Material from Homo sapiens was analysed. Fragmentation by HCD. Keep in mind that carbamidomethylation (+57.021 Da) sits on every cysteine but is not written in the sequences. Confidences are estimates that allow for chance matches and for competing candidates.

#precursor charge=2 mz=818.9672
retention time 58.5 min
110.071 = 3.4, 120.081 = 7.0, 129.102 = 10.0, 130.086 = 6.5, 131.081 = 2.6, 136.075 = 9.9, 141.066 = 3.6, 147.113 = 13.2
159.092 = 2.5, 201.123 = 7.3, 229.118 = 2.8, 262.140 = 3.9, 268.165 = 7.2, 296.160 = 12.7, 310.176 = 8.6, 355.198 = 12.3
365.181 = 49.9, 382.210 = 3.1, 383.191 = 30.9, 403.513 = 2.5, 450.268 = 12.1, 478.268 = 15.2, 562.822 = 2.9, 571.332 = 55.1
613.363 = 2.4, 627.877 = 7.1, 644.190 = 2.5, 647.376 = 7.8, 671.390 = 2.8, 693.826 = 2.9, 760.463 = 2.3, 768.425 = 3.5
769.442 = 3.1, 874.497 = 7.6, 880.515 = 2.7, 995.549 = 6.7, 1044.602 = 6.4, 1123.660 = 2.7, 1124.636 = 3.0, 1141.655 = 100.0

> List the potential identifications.
[Gln->pyro-Glu]-QLASLPGLNLGSLKDK
Chance of being right: 0.99
Lower-ranked matches: none found

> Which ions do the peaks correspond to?
147.113  y1+
262.140  y2+
647.376  y6+
760.463  y7+
874.497  y8+
1044.602  y10+
1141.655  y11+
571.332  y11++
627.877  y12++
671.390  y13++
296.160  b3+
383.191  b4+
129.102  y1-H2O+
130.086  y1-NH3+
1124.636  y11-NH3+
562.822  y11-NH3++
365.181  b4-H2O+
478.268  b5-H2O+
268.165  a3+
355.198  a4+
201.123  SL internal
382.210  PGLN internal

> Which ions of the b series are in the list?
b3 and b4.

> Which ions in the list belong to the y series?
y1, y2, y6, y7, y8, y10, y11, y12 and y13.

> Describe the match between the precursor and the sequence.
m/z calculated: 818.9671. Resulting error: +0.2 ppm.

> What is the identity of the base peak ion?
The signal at m/z 1141.655 is annotated y11+: the last 11 residues (PGLNLGSLKDK), charge 1+.